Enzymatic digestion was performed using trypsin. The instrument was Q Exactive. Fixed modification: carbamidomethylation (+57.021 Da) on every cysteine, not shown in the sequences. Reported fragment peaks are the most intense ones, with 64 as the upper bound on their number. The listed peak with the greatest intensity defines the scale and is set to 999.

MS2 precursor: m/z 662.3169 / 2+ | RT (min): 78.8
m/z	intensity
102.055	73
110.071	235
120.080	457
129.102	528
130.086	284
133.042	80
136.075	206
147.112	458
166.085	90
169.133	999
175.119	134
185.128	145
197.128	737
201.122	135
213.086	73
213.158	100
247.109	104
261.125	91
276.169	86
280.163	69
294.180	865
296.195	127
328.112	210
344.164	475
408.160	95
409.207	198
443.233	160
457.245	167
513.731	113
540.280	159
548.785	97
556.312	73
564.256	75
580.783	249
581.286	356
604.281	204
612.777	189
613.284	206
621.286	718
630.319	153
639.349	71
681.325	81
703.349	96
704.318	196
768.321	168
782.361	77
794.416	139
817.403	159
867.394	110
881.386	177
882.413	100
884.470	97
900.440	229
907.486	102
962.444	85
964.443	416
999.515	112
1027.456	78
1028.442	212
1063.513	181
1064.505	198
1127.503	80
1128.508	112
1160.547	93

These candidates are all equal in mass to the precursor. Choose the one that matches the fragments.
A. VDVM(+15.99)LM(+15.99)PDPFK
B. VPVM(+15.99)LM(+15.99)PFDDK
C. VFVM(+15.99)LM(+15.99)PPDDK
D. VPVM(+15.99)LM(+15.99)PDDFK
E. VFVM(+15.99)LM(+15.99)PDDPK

VPVM(+15.99)LM(+15.99)PDDFK, candidate D.

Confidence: firm, 99%
Matched peaks:
147.112  y_1
294.180  y_2
409.207  y_3
621.286  y_5
768.321  y_6
1028.442  y_8
1127.503  y_9
564.256  y_9 2+
612.777  y_10 2+
197.128  b_2
296.195  b_3
443.233  b_4
556.312  b_5
703.349  b_6
129.102  y_1-H2O
130.086  y_1-NH3
276.169  y_2-H2O
704.318  y_6-CH4SO
817.403  y_7-CH4SO
964.443  y_8-CH4SO
1063.513  y_9-CH4SO
580.783  y_10-CH4SO 2+
639.349  b_6-CH4SO
169.133  a_2
630.319  parent-CH4SO 2+
213.086  PD internal
247.109  VM(+15.99) internal
261.125  M(+15.99)L internal
328.112  PDD internal
344.164  PVM(+15.99) internal
408.160  M(+15.99)LM(+15.99) internal
457.245  PVM(+15.99)L internal
604.281  PVM(+15.99)LM(+15.99) internal
120.080  imm F
581.286  y_10-CH4SO 2+ iso1
613.284  y_10 2+ iso1